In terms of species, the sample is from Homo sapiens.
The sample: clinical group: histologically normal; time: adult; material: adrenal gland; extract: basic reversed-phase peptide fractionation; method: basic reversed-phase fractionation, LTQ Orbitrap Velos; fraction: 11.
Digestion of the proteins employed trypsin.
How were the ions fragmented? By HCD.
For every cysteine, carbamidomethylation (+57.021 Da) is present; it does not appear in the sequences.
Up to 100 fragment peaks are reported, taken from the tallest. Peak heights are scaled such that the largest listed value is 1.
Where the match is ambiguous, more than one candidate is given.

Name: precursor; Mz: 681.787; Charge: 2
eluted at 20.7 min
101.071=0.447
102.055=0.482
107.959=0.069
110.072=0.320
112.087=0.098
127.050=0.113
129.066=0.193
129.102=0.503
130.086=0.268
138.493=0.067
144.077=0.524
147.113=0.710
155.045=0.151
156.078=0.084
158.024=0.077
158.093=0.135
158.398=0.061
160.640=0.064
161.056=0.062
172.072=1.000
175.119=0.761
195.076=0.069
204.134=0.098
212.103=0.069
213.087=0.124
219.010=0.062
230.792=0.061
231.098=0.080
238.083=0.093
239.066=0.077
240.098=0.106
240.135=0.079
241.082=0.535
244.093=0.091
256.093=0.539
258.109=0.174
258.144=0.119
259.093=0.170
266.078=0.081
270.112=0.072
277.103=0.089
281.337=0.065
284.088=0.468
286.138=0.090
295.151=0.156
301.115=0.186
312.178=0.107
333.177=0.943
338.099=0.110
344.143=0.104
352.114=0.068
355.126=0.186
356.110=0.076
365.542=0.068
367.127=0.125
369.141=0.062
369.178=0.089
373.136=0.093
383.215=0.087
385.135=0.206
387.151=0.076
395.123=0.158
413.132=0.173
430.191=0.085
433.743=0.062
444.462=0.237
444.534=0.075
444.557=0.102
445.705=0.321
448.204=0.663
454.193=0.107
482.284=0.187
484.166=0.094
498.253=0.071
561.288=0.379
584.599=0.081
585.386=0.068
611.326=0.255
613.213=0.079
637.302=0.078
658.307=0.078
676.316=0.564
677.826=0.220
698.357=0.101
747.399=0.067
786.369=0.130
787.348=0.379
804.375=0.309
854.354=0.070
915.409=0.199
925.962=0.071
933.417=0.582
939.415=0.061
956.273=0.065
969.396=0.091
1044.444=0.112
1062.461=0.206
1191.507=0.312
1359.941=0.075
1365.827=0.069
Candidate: [+43.0058]-QEEEQDLDGEK
Probability correct: 99%
Not ruled out: -
Mods: carbamylation on the N-terminus | Chemical formula: C53H83N15O27 | Matched intensity: 60% | Protein: Matrix-remodeling-associated protein 7 (MXRA7, P84157) | Position in protein: 114-124 | Taxon: Homo sapiens | Order not fixed by the main ion series: G9-E10
Fragment annotation:
immonium Q 101.07
immonium E 102.06
y1-H2O 129.10
y1-NH3 130.09
a1 144.08
y1 147.11
b1 172.07
int EE-CO 231.10
int EQ-H2O 240.10
int EE-H2O 241.08
int QD 244.09
int EQ 258.11
y2-H2O 258.14
int EE 259.09
b2-NH3 284.09
int LDG 286.14
b2 301.12
y3 333.18
int DLD 344.14
int EQD-H2O 355.13
int EEQ-H2O 369.14
int EQD 373.14
int EEQ 387.15
b3-NH3 413.13
y4-H2O 430.19
y4 448.20
y5 561.29
y6-H2O 658.31
y6 676.32
y7-H2O 786.37
y7-NH3 787.35
y7 804.38
y8-H2O 915.41
y8 933.42
y9-H2O 1044.44
y9 1062.46
y10 1191.51